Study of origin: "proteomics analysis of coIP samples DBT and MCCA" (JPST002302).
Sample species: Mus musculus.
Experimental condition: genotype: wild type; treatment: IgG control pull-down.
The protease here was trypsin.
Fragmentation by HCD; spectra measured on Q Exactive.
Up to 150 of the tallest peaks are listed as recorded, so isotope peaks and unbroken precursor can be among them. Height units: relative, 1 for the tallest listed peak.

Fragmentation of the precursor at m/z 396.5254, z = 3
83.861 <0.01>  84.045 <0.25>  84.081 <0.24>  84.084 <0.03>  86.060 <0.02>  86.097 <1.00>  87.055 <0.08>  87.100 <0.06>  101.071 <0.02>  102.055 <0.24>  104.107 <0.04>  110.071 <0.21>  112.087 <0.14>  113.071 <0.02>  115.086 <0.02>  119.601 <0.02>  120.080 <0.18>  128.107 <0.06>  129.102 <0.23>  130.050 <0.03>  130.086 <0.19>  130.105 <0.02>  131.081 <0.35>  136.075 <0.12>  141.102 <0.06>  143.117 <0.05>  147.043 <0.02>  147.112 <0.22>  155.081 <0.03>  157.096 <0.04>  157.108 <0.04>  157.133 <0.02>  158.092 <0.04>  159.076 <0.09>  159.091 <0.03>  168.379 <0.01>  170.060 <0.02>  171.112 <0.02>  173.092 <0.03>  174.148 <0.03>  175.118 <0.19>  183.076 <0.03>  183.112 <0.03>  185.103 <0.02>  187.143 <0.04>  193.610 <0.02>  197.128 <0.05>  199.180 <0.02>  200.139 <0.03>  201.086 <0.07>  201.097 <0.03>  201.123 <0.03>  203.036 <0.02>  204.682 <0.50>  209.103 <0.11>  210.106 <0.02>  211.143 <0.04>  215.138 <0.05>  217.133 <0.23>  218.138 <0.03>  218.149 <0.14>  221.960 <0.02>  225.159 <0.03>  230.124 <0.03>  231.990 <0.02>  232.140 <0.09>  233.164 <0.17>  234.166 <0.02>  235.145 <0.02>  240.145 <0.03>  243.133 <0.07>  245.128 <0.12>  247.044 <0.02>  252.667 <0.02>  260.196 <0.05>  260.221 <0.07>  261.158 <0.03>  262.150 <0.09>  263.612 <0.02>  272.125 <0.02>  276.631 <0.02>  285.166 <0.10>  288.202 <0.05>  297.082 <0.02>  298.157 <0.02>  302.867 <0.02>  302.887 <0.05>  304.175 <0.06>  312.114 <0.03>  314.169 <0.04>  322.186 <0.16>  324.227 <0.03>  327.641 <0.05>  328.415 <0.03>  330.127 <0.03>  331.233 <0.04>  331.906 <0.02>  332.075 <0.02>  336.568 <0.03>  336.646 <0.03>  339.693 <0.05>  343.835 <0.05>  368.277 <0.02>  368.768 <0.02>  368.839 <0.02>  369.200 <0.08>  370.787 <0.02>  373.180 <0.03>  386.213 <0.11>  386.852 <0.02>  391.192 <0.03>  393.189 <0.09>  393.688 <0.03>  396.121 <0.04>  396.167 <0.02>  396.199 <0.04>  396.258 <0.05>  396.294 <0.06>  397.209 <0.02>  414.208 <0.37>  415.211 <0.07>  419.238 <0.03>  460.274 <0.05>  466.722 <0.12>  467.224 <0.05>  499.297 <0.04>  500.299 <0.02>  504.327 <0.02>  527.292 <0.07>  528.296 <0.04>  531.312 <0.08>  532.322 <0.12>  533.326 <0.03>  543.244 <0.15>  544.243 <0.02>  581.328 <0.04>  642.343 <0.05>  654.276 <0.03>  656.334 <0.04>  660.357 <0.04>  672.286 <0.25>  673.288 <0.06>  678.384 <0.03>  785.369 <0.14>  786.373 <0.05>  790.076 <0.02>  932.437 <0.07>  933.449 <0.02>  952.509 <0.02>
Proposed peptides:
  SAPFIEC(+71.04)HGR	very likely
Mods: propionamide on C7
Formula: C51H78N16O15S
Precursor mass error: -0.8 ppm
Matched intensity: 39%
Cleavages seen: 8 of 9
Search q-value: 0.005
Residues the ladder does not order: S1-A2
Interpreted peaks:
ion	m/z
imm L/I	86.097
a(2)	131.081
y(5)	672.286
imm E-H2O	84.045
imm E	102.055
imm H	110.071
y(1)	175.118
imm F	120.080
y(4)	543.244
y(6)	785.369
imm R-NH3	112.087
y(7)^2	466.722
y(2)	232.140
b(2)	159.076
y(6)^2	393.189
y(3)	369.200
y(7)	932.437
y(5)+i	673.288
imm L/I+i	87.100
y(6)+i	786.373
y(7)^2+i	467.224
y(8)^3	343.835
y(5)-H2O^2	327.641
y(1)-H2O	157.108
y(1)-NH3	158.092
y(5)^2	336.646
y(6)^2+i	393.688
y(5)-H2O	654.276
y(4)+i	544.243
y(4)^2	272.125
y(4)-NH3^2	263.612
y(3)^2	185.103